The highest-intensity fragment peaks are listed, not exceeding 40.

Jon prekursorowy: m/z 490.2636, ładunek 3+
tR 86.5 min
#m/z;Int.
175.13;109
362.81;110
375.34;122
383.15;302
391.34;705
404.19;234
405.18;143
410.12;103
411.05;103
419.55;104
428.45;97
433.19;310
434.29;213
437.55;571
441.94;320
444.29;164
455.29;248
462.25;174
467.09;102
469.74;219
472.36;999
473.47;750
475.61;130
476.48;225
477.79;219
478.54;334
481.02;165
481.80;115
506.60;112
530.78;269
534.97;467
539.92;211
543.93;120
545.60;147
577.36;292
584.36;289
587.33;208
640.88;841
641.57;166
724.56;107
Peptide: VALVGFGTFSVSER, probability 90%
Formula: C67H105N17O20
Calculated monoisotopic mass: 1467.7722 Da
Error: -2.2 ppm
Matched intensity: 23%
Backbone bonds with an ion: 6 of 13
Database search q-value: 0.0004
Species: Bacteroides thetaiotaomicron
Neutral mass: 1467.769 Da
Residues whose order the peaks leave open: V1-V4, G5-F6, G7-T8, S10-V11, S12-E13
Identified fragments: y1 (175.13) | y6++ (362.81) | b4 (383.15) | y3 (391.34) | y8++ (441.94) | b11++ (539.92) | y10++ (543.93) | y5 (577.36) | b6 (587.33) | y6 (724.56)

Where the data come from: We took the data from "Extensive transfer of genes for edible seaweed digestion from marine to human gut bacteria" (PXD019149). Derived from Bacteroides thetaiotaomicron. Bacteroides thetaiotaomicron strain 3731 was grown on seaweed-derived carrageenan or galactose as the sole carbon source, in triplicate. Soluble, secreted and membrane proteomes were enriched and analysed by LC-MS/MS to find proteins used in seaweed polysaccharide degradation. Recorded for this sample: strain: 3731. Proteolysis was carried out with trypsin. The mass spectrometer used was LTQ Orbitrap Classic, with CID as the fragmentation method. Expect fragment mass errors of up to 0.5 m/z.